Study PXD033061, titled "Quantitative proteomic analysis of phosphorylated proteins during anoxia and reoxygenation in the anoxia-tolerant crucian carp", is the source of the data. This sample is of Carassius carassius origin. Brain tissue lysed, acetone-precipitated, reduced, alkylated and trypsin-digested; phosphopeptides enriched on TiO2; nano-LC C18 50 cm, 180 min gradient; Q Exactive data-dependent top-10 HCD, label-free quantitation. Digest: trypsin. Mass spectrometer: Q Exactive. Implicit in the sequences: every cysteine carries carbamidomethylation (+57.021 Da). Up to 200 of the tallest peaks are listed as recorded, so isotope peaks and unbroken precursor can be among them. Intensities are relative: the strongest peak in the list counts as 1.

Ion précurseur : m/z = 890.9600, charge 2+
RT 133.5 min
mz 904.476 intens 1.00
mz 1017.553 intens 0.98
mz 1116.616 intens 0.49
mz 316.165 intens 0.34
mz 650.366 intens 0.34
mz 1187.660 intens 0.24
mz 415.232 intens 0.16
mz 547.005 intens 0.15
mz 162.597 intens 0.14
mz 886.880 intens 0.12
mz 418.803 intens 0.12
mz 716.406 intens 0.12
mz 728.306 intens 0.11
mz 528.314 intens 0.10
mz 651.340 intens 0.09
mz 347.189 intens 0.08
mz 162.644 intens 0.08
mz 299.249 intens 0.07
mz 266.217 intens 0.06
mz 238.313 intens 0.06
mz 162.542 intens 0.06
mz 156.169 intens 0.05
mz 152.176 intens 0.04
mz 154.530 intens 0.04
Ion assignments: 904.476 -> y(9); 1017.553 -> y(10); 1116.616 -> y(11); 316.165 -> internal-PFA; 1187.660 -> y(12); 415.232 -> y(8)-18^2+; 716.406 -> y(14)^2+; 528.314 -> internal-PFAVI; 347.189 -> y(3)
Matches:
#1 DSFPFAVIGSNTVVEAK	high
Modified residues: none
From protein: Septin (LOC113115455, A0A6P6R090)
Location: 331-347
Observed mass: 1779.905 Da
Residues the ladder does not order: D1-F3, P4-F5, G9-V14, E15-K17